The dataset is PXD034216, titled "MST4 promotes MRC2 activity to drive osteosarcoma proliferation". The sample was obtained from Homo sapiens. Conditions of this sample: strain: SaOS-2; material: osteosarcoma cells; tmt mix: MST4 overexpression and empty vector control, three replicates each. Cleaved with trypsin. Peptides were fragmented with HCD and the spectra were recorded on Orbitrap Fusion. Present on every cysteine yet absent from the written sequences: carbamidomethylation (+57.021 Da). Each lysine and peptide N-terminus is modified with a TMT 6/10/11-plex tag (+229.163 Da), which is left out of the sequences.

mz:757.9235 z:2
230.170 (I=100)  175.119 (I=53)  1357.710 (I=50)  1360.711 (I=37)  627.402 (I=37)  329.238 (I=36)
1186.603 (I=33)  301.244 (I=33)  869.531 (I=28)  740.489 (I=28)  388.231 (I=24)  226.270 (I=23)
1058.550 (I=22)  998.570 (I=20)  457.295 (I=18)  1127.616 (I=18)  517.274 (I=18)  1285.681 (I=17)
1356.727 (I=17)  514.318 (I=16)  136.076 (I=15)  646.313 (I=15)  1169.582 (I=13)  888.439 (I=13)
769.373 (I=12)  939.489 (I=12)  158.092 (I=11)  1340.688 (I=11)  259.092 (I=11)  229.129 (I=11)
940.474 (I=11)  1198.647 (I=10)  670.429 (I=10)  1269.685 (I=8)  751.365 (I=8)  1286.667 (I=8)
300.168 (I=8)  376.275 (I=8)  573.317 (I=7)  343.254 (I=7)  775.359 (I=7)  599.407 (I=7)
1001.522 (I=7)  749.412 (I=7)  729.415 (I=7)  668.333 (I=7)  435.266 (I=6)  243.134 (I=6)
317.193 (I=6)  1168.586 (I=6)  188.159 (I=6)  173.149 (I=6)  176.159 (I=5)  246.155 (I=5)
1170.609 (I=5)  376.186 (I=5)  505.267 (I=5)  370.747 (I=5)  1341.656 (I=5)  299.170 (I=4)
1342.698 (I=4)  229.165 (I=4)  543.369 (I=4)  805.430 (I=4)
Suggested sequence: VQGLLEEEAAAR
Estimated confidence: 0.99
Close rivals: none
PTMs: only the fixed ones
Precursor mass error: +1.4 ppm
Intensity explained: 66%
Protein match: Sterile alpha motif domain-containing protein 1 (SAMD1, Q6SPF0)
Location: 273-284
Stretches of unproven order: none
Peaks accounted for:
230.170 (I=100) [whole tag]  175.119 (I=53) [y_1]  1357.710 (I=50) [?]  1360.711 (I=37) [?]  627.402 (I=37) [b_4]  329.238 (I=36) [b_1]
1186.603 (I=33) [y_11]  301.244 (I=33) [a_1]  869.531 (I=28) [b_6]  740.489 (I=28) [b_5]  388.231 (I=24) [y_4]  226.270 (I=23) [?]
1058.550 (I=22) [y_10]  998.570 (I=20) [b_7]  457.295 (I=18) [b_2]  1127.616 (I=18) [b_8]  517.274 (I=18) [y_5]  1285.681 (I=17) [?]
1356.727 (I=17) [?]  514.318 (I=16) [b_3]  136.076 (I=15) [?]  646.313 (I=15) [y_6]  1169.582 (I=13) [y_11-NH3]  888.439 (I=13) [y_8]
769.373 (I=12) [?]  939.489 (I=12) [?]  158.092 (I=11) [y_1-NH3]  1340.688 (I=11) [?]  259.092 (I=11) [internal EE]  229.129 (I=11) [y_2-NH3]
940.474 (I=11) [?]  1198.647 (I=10) [b_9]  670.429 (I=10) [?]  1269.685 (I=8) [b_10]  751.365 (I=8) [?]  1286.667 (I=8) [?]
300.168 (I=8) [y_3-NH3]  376.275 (I=8) [?]  573.317 (I=7) [?]  343.254 (I=7) [?]  775.359 (I=7) [y_7]  599.407 (I=7) [a_4]
1001.522 (I=7) [y_9]  749.412 (I=7) [parent-NH3^2+]  729.415 (I=7) [?]  668.333 (I=7) [?]  435.266 (I=6) [?]  243.134 (I=6) [internal LE]
317.193 (I=6) [y_3]  1168.586 (I=6) [y_11-H2O]  188.159 (I=6) [?]  173.149 (I=6) [?]  176.159 (I=5) [?]  246.155 (I=5) [y_2]
1170.609 (I=5) [?]  376.186 (I=5) [?]  505.267 (I=5) [?]  370.747 (I=5) [?]  1341.656 (I=5) [?]  299.170 (I=4) [internal QGL]
1342.698 (I=4) [?]  229.165 (I=4) [?]  543.369 (I=4) [?]  805.430 (I=4) [?]